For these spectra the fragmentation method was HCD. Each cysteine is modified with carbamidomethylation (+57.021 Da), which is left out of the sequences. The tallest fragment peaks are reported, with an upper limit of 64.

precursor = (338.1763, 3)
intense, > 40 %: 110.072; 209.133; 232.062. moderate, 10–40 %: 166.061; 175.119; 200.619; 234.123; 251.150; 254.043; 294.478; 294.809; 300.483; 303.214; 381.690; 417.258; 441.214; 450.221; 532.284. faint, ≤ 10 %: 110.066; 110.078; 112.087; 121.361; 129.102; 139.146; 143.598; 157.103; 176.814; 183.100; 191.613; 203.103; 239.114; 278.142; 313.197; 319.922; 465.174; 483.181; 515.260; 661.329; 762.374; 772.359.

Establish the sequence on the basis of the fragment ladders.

The precursor ion (m/z 338.1763, charge 3+) has a neutral mass of 1011.507 Da.

The y series is read from the C-terminus and starts from water plus a proton (19.018):
y1 175.119: +156.101 = R
y2 303.214: +128.095 = K
y3 417.258: +114.044 = N
y4 532.284: +115.026 = D
y5 661.329: +129.045 = E
y6 762.374: +101.045 = T
Subtracting the last y ion from MH+: 250.14 = possibly H + L/I (order not shown)

Partial sequence: <250.14>TEDNKR.

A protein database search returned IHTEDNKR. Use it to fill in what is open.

IH accounts for the 250.14 gap (calc. 250.143).
The peptide's calculated mass is 1011.510 Da.

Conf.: high, 99%
Interpreted peaks: 175.119 -> y1 | 303.214 -> y2 | 417.258 -> y3 | 209.133 -> y3^2 | 532.284 -> y4 | 661.329 -> y5 | 762.374 -> y6 | 381.690 -> y6^2 | 450.221 -> y7^2 | 300.483 -> y7^3 | 251.150 -> b2 | 143.598 -> y2-17^2 | 200.619 -> y3-17^2 | 515.260 -> y4-17 | 441.214 -> y7-18^2 | 239.114 -> internal-HT | 483.181 -> internal-HTED | 110.072 -> H immonium | 112.087 -> R-17 immonium